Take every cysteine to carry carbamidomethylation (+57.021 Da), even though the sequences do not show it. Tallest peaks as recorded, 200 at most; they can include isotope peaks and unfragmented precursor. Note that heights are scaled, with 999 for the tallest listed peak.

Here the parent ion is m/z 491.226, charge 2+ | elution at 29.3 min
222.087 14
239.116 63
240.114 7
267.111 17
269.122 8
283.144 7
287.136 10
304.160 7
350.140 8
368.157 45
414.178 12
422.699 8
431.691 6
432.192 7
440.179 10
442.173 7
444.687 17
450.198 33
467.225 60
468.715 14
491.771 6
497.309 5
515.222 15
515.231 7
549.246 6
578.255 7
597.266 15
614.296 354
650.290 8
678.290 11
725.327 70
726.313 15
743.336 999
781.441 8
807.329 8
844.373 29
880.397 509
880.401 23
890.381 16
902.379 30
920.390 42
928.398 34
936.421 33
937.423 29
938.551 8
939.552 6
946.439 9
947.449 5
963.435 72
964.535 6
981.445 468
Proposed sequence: THEFYER - 0.99
Modifications: none
Chemical formula: C44H60N12O14
Calculated monoisotopic mass: 980.4352 Da
Intensity explained: 85%
Bond coverage: 6 of 6
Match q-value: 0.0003
What each peak is: b2+ (239.12), internal-HE (267.11), y2-NH3+ (287.14), y2+ (304.16), b3+ (368.16), internal-HEF (414.18), y6-H2O++ (431.69), y6-NH3++ (432.19), internal-EFY (440.18), y3-NH3+ (450.20), y3+ (467.23), b4+ (515.22), y4-NH3+ (597.27), y4+ (614.30), a5+ (650.29), b5+ (678.29), y5-H2O+ (725.33), y5-NH3+ (726.31), y5+ (743.34), b6+ (807.33), y6+ (880.40), parent+ (981.45)

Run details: Digestion of the proteins employed trypsin. Instrument for these spectra: timsTOF HT.